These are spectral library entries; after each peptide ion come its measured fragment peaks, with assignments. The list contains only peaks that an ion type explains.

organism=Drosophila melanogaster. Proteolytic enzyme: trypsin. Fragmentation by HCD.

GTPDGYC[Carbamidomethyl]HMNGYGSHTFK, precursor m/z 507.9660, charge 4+
104.054 12 Imm-M
110.072 67 Imm-H
120.081 15 Imm-F
129.103 34 y1-H2O
130.087 23 y1-NH3
131.082 53 a2
133.044 11 Imm-C(cam)
136.076 100 Imm-Y
147.114 38 y1
159.077 41 b2
270.109 9 internal PDG
294.182 14 y2
335.138 5 internal NGY
395.231 26 y3
514.279 6 y4-H2O
518.184 6 internal GYC[Carbamidomethyl]H
532.292 11 y4
593.207 6 internal PDGYC[Carbamidomethyl]
619.321 9 y5
658.332 7 y6-H2O
676.345 50 y6
719.809 9 y12++
730.264 18 internal PDGYC[Carbamidomethyl]H
829.847 7 y14++
830.349 8 y14++ 13C
839.405 13 y7
887.363 6 y15++
887.863 9 y15++ 13C
896.432 21 y8
992.456 5 y9-H2O
1010.475 17 y9
1141.513 13 y10
ID confidence: 99%

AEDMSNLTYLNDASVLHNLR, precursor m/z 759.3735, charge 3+
102.056 15 Imm-E
104.054 10 Imm-M
110.072 8 Imm-H
136.076 100 Imm-Y
173.093 40 a2
175.120 32 y1
201.088 39 b2
315.168 8 internal SNL
316.115 52 b3
402.247 23 y3
539.307 28 y4
652.391 24 y5
751.458 12 y6
838.491 33 y7
909.527 25 y8
1024.558 19 y9
1138.599 40 y10
1251.687 22 y11
1414.748 21 y12
ID confidence: 99%